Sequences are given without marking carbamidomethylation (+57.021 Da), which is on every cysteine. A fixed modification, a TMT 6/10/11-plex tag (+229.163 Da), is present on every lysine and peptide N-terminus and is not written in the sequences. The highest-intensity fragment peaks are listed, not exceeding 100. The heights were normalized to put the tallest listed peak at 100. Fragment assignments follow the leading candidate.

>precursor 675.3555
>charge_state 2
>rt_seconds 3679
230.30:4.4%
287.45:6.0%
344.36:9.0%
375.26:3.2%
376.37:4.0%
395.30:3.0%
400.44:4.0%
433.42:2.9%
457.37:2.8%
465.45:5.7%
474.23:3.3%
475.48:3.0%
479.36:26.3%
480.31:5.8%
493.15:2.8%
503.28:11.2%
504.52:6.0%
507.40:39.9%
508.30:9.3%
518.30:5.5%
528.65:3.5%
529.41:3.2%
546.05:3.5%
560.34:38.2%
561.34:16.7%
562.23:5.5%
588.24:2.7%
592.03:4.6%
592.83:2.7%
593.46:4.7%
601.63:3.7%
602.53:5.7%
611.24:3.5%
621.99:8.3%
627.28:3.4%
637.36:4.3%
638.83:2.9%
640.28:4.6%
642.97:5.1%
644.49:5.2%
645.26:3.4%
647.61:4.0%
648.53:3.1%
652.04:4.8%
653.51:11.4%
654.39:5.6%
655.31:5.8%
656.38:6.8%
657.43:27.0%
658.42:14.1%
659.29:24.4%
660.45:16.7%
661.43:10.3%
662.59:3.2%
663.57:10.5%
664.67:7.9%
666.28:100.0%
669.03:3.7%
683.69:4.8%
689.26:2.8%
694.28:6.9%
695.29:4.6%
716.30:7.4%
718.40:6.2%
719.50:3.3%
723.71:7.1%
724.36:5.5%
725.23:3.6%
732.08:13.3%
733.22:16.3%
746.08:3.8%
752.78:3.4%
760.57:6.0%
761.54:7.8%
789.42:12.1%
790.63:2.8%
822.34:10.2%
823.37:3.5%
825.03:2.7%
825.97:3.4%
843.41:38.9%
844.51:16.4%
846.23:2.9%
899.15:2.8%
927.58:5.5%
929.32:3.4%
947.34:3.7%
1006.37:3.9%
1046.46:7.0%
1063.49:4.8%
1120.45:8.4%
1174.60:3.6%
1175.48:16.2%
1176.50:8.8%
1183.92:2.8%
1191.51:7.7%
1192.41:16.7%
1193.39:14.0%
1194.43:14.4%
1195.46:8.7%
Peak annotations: 843.41 is y9; 1063.49 is y11; 344.36 is b2; 507.40 is b3; 718.40 is b6; 789.42 is b7; 1175.48 is b11; 479.36 is a3; 666.28 is parent-H2O^2; 508.30 is b3 iso1; 719.50 is b6 iso1; 844.51 is y9 iso1; 1176.50 is b11 iso1
Peptide call: GGYPGGAGTVER
ID confidence: secure
Could also be: none close
Mods: only the fixed ones | Theoretical neutral mass: 1348.6938 Da | Protein match: Frizzled-1 (Fzd1, O70421) | Taxon: Mus musculus | Neutral mass: 1348.696 Da | Order taken from the database: P4-G6, G8-E11

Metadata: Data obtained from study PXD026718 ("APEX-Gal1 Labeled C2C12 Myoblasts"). Sample organism: Mus musculus. Experimental condition: strain: C2C12; material: myoblast cells; treatment: APEX-galectin-1 proximity labeling; extract: streptavidin enrichment of biotinylated proteins. Proteins were subjected to digestion with trypsin. Recorded with CID fragmentation (instrument: Orbitrap Fusion). Fragment m/z values are accurate only to about 0.5.